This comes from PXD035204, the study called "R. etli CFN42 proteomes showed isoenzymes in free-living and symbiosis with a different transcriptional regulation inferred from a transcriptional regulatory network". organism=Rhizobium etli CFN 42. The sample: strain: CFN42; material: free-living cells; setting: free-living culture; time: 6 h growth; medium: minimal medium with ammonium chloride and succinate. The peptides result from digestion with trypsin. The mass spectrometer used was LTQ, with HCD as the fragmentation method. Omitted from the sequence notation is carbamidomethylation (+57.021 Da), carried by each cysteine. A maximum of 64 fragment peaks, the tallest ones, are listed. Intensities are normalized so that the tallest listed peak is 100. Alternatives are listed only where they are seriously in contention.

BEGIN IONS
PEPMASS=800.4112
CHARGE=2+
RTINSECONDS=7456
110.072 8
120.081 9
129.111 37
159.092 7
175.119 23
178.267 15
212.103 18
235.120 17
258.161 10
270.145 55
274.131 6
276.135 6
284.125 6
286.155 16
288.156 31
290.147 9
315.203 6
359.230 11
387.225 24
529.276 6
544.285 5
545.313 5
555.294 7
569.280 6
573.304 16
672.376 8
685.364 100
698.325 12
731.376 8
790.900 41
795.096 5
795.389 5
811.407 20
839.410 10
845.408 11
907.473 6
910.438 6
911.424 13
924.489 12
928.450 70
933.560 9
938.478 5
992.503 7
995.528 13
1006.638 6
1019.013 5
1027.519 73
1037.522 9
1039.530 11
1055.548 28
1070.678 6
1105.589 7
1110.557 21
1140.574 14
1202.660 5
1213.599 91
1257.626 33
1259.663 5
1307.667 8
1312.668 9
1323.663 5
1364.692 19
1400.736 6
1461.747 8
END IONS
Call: ASAIFDAIIEEQHR
Reliability: firm, 99%
Mods: none | Molecular formula: C70H110N20O23 | Calculated mass: 1598.8053 Da | Precursor mass error: +1.6 ppm | Share of listed intensity explained: 17% | Bond coverage: 8 of 13 | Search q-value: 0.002 | Protein: Hypothetical conserved protein (RHE_CH03702, Q2K3X9) | Protein's organism: Rhizobium etli | Measured neutral mass: 1598.808 Da | Order taken from the database: A1-I4, E11-H13
Peak annotations:
y10	1257.626
y1	175.119
y9	1110.557
y6	811.407
b3-H2O	212.103
y8	995.528
y5	698.325
y7	924.489
immonium F	120.081
immonium H	110.072
y7-NH3	907.473
y4	569.280
Probable second peptide in the scan: SSLVWVQDPAEAAAR, 2+, precursor 800.41. Ions: b3 288.156, b4 387.225, b5 573.304, b6 672.376, y7 685.364, y9 928.450, y10 1027.519, y11 1213.599, y12 1312.668